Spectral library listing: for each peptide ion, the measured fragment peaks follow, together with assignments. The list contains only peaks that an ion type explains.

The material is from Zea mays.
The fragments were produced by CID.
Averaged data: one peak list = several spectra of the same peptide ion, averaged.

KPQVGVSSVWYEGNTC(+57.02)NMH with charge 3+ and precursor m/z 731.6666
401.153	74	y3
479.186	88	internal WYE
534.786	210	b10^2
561.181	153	y4
563.198	176	y9^2
609.360	101	b6
616.318	170	b11^2
647.231	61	y10-H2O^2
647.726	118	y10-NH3^2
656.237	213	y10^2
662.229	191	y5
680.838	111	b12^2
696.394	77	b7
725.652	85	prec-H2O^3
725.986	135	prec-NH3^3
765.413	140	b8-H2O
776.271	219	y6
783.424	281	b8
816.263	148	y7-NH3
833.290	828	y7
854.497	67	a9
864.479	130	b9-H2O
882.490	999	b9
944.323	89	y8-H2O
945.311	139	y8-NH3
962.332	573	y8
1068.569	401	b10
1108.370	67	y9-NH3
1125.392	312	y9
1311.471	87	y10
Assignment confidence: 99%

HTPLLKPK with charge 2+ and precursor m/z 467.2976
211.117	149	a2
211.141	77	internal PL
239.110	257	b2
242.185	70	internal LK
244.162	244	y2
294.175	54	internal TPL-H2O
312.190	64	internal TPL
318.149	77	b3-H2O
324.220	222	internal PLL
372.258	366	y3
385.232	70	b7-H2O^2
425.267	90	internal TPLL
449.251	33	b4
458.288	347	prec-H2O^2
485.335	62	y4
534.335	58	a5
544.315	235	b5-H2O
562.329	74	b5
672.408	182	b6-H2O
690.418	104	b6
695.472	999	y6
778.505	56	y7-H2O
796.518	294	y7
Assignment confidence: 98%

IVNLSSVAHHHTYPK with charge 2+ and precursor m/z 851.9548
226.153	371	y2-H2O
244.164	172	y2
327.195	999	b3
407.224	476	y3
440.278	206	b4
588.794	448	y10^2
614.349	157	b6
645.324	707	y5
648.833	188	b12^2
695.403	222	b7-H2O
696.382	192	b7-NH3
721.362	244	b13-H2O^2
730.377	605	b13^2
745.872	208	y13^2
746.363	270	y13^2 13C
764.388	204	y6-H2O
770.401	176	b14-NH3^2
782.376	214	y6
784.430	256	b8
842.937	864	prec-H2O^2
919.421	365	y7
990.475	406	y8
1058.557	303	b10
1089.538	182	y9
1177.593	381	b11-H2O
1178.581	206	b11-NH3
1263.602	404	y11
1459.692	145	b13
1490.739	309	y13
Assignment confidence: 99%